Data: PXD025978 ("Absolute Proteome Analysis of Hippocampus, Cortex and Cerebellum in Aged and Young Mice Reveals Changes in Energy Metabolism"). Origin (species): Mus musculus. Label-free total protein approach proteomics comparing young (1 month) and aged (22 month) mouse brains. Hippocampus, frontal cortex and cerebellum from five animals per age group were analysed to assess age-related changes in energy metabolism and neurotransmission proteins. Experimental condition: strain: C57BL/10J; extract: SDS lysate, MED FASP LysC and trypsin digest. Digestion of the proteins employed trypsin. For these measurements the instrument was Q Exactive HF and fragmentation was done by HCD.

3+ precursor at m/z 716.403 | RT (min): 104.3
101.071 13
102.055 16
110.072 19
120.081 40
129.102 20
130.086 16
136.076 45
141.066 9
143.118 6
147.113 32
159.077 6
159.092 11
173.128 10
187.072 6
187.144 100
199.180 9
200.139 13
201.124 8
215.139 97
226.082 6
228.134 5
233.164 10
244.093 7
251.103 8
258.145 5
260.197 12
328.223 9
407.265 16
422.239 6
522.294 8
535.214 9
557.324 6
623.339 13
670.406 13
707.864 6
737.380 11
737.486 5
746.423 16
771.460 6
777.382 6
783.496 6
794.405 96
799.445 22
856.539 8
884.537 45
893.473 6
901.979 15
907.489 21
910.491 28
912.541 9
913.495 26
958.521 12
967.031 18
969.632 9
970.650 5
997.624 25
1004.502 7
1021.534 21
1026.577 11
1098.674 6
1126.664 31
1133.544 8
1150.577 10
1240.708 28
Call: TLIPRGVFLENLGNTDFIK
Probability: 99%
Formula: C99H159N25O28 | Calculated mass: 2146.1786 Da | Matched intensity: 74% | Bonds covered: 13 of 18 | Neutral mass: 2146.187 Da | Order not shown by the fragments: T1-L2, P4-F8
Explained peaks:
101.071 13 none
102.055 16 Imm-E
110.072 19 none
120.081 40 Imm-F
129.102 20 y(1)-H2O
130.086 16 y(1)-NH3
136.076 45 none
141.066 9 none
143.118 6 none
147.113 32 y(1)
159.077 6 none
159.092 11 none
173.128 10 none
187.072 6 none
187.144 100 a(2)
199.180 9 none
200.139 13 internal-NL-CO
201.124 8 none
215.139 97 b(2)
226.082 6 internal-EN-H2O
228.134 5 internal-NL
233.164 10 none
244.093 7 internal-EN
251.103 8 none
258.145 5 none
260.197 12 y(2)
328.223 9 b(3)
407.265 16 y(3)
422.239 6 none
522.294 8 y(4)
535.214 9 none
557.324 6 internal-PRGVF
623.339 13 y(5)
670.406 13 internal-PRGVFL
707.864 6 none
737.380 11 y(6)
737.486 5 none
746.423 16 none
771.460 6 none
777.382 6 y(7)-NH3
783.496 6 none
794.405 96 y(7)
799.445 22 none
856.539 8 a(8)
884.537 45 b(8)
893.473 6 none
901.979 15 y(16)-NH3(2+)
907.489 21 y(8)
910.491 28 y(16)(2+)
912.541 9 none
913.495 26 none
958.521 12 y(17)-NH3(2+)
967.031 18 y(17)(2+)
969.632 9 a(9)
970.650 5 none
997.624 25 b(9)
1004.502 7 y(9)-NH3
1021.534 21 y(9)
1026.577 11 none
1098.674 6 a(10)
1126.664 31 b(10)
1133.544 8 y(10)-NH3
1150.577 10 y(10)
1240.708 28 b(11)